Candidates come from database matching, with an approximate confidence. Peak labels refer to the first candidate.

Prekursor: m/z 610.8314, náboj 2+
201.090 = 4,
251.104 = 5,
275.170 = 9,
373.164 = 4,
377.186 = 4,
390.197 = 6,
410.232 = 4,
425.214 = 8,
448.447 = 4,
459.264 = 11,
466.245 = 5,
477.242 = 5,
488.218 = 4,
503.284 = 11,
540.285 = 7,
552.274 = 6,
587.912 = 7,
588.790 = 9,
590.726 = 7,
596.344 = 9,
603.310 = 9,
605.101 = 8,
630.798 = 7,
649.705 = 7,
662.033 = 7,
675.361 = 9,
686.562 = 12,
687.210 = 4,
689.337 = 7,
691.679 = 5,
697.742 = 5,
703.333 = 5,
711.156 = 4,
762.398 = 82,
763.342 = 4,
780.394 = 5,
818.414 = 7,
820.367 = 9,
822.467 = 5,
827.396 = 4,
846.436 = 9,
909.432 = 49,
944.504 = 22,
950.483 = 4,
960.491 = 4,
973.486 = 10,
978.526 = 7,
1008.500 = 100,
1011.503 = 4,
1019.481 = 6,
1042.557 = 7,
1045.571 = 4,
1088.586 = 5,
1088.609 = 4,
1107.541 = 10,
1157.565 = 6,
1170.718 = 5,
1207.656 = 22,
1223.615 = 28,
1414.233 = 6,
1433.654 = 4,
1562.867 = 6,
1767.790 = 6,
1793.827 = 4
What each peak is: 275.170: y3, 390.197: y4, 459.264: b4, 503.284: y5, 675.361: y7, 762.398: y8, 909.432: y9, 944.504: y10-CH4SO, 1008.500: y10
Peptide: VIVM[Oxidation]SATLDAGK
Chance of being right: 99%
Elemental formula: C52H93N13O18S
Calculated mass: 1219.6482 Da
Matched intensity: 45%
Bonds covered: 7 of 11
Order taken from the database: V1-I2, A6-T7, A10-K12

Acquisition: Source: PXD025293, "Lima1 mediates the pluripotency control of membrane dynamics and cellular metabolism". The specimen is from Mus musculus. Sample conditions: treatment: proximity-dependent biotinylation of Lima1 interactors; extract: anti-biotin antibody enrichment of biotinylated peptides. Digestion enzyme: trypsin. The data come from timsTOF Pro. Processing: isotope clusters collapsed and converted to charge 1; other peaks left as measured.